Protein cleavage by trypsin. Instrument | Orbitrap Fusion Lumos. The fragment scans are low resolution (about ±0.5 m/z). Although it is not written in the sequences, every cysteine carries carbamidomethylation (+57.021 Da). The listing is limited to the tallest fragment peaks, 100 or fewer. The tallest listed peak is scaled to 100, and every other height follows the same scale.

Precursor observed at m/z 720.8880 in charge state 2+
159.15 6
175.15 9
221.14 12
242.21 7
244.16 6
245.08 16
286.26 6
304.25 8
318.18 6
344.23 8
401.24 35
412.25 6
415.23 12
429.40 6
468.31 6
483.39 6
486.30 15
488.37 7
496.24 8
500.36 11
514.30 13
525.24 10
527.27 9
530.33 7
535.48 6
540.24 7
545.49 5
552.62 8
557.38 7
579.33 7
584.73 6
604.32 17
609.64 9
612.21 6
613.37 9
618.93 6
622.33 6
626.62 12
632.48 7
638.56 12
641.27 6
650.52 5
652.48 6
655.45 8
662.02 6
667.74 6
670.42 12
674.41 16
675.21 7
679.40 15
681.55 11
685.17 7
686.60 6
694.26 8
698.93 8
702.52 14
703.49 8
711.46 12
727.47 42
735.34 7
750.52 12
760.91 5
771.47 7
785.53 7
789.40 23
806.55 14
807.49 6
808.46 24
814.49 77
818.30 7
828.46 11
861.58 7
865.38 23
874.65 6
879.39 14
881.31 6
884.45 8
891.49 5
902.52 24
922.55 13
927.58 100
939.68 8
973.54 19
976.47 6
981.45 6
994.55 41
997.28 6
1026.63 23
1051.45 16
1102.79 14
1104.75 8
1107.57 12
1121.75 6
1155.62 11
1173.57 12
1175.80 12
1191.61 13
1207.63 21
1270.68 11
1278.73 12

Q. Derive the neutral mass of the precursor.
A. Mass (neutral) 1439.761 Da, computed as (m/z − 1.00728) × 2.

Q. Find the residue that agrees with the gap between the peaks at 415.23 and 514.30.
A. gap=99.07; residue=valine (V); residue mass=99.07

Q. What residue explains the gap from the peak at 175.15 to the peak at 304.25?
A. The observed gap, 129.10, agrees with the residue mass of glutamate (E), 129.04.

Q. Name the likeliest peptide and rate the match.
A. {"GLDEVLSGGLVPER": "secure, 99%"}

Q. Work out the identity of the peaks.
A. y1 175.15, y2 304.25, y3 401.24, b4 415.23, y4-17 483.39, a5 486.30, b5-18 496.24, y4 500.36, b5 514.30, y5 613.37, y6-18 652.48, y6 670.42, y7 727.47, b8 771.47, y8 814.49, b9 828.46, y9 927.58, y10 1026.63, y11 1155.62, y12 1270.68

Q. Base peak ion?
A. m/z 927.58: y9, the last 9 residues (LSGGLVPER), charge 1+.

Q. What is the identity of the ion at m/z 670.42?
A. Assignment for m/z 670.42: y6, i.e. the last 6 residues (GLVPER), charge 1+.